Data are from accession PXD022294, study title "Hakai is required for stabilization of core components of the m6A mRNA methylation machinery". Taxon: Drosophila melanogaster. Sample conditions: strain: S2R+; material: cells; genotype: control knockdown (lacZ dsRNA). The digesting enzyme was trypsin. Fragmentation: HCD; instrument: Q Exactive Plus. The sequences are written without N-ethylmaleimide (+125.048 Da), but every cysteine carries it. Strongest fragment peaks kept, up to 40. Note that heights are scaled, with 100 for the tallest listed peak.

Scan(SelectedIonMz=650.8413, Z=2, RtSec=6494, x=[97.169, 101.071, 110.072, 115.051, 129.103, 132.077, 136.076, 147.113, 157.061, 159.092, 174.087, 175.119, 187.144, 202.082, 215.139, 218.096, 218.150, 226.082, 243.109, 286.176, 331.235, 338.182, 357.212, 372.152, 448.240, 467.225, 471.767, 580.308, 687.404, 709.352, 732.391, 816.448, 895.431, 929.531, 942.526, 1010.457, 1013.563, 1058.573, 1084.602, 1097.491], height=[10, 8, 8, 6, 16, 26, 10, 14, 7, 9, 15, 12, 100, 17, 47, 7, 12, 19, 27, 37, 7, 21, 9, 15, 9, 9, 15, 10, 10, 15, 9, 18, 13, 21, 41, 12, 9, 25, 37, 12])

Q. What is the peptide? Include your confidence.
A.
  NQELEDQLLAK (confidence 0.99)

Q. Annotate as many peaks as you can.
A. 101.071 imm(Q), 129.103 y1-H2O, 147.113 y1, 218.150 y2, 226.082 b2-NH3, 243.109 b2, 331.235 y3, 372.152 b3, 467.225 b4-H2O, 687.404 y6, 816.448 y7, 929.531 y8, 1058.573 y9
Likely co-fragmented peptide: NSSDWEIEYR (2+, m/z 649.79): 175.119 y1, 202.082 b2, 338.182 y2, 580.308 y4, 709.352 y5, 895.431 y6, 1010.457 y7, 1097.491 y8